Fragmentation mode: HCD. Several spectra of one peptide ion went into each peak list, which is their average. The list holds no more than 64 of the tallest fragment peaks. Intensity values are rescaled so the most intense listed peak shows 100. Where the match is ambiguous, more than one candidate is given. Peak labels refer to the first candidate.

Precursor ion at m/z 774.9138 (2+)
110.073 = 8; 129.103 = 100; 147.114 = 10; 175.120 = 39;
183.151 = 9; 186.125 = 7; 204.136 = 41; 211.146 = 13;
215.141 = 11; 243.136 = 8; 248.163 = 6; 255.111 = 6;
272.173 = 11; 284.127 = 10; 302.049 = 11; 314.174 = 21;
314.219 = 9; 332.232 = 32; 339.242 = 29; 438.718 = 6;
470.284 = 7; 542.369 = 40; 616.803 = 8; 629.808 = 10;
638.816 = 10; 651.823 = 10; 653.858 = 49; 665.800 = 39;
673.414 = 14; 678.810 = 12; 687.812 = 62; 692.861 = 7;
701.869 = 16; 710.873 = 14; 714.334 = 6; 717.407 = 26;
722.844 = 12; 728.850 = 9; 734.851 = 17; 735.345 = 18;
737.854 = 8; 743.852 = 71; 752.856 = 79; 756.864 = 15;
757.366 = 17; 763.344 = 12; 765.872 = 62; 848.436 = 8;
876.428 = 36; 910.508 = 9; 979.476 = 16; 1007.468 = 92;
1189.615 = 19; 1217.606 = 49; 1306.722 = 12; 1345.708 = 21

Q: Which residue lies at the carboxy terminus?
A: K, that is, lysine.

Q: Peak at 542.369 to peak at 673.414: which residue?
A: Subtraction gives 131.045, which matches the residue mass of methionine (M) (131.040).

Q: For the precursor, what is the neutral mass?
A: By the relation M = (m/z − 1.00728) × 2, M is 1547.813 Da.

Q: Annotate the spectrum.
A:
147.114  y1+
204.136  y2+
332.232  y3+
542.369  y5+
673.414  y6+
717.407  y12++
763.344  b6+
876.428  b7+
438.718  b7++
1007.468  b8+
1217.606  b10+
1345.708  b11+
701.869  b12++
129.103  y1-H2O+
186.125  y2-H2O+
314.219  y3-H2O+
255.111  b2-NH3+
692.861  b12-H2O++
735.345  a6+
848.436  a7+
979.476  a8+
1189.615  a10+
339.242  PLK internal
470.284  MPLK internal

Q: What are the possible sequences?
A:
* DREYQAIMPLKGK (prob. 0.99)

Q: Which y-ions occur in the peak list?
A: y1, y2, y3, y5, y6 and y12.

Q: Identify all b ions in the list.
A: b6, b7, b8, b10, b11 and b12.

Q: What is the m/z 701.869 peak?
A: The ion observed at m/z 701.869 is b12++. It represents the first 12 residues (DREYQAIMPLKG), charge 2+.